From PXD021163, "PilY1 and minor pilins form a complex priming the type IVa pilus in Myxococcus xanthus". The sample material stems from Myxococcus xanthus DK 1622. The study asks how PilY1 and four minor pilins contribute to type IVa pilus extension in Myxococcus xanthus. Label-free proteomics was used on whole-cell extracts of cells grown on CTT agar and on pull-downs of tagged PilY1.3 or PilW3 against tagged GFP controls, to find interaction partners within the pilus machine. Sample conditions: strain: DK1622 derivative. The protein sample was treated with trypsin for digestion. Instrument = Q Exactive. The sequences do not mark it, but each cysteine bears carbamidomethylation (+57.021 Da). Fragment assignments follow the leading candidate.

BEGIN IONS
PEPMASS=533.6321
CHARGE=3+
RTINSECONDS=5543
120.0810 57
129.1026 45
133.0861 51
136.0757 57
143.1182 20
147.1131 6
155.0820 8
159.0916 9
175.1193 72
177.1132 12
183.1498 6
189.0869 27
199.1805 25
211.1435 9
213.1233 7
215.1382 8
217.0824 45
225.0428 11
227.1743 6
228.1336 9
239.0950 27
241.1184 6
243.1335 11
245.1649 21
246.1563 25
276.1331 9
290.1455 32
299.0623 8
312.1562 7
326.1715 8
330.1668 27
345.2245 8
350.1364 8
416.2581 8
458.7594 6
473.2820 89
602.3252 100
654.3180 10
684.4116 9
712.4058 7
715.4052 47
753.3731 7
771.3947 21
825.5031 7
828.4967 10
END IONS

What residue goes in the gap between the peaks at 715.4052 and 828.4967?
The step is 113.0915; leucine or isoleucine (L/I) has residue mass 113.0841 and matches it.

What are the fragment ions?
175.1193 -> y1 | 189.0869 -> a2 | 199.1805 -> int LL-CO | 215.1382 -> int EL-CO | 217.0824 -> b2 | 227.1743 -> int LL | 228.1336 -> int GAV | 243.1335 -> int EL | 246.1563 -> y2 | 312.1562 -> b3-H2O | 330.1668 -> b3 | 345.2245 -> y3 | 416.2581 -> y4 | 473.2820 -> y5 | 602.3252 -> y6 | 715.4052 -> y7 | 753.3731 -> b8-H2O | 771.3947 -> b8 | 828.4967 -> y8

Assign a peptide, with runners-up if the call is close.
#1 SELLEGAALLEGAVAR, probability 99%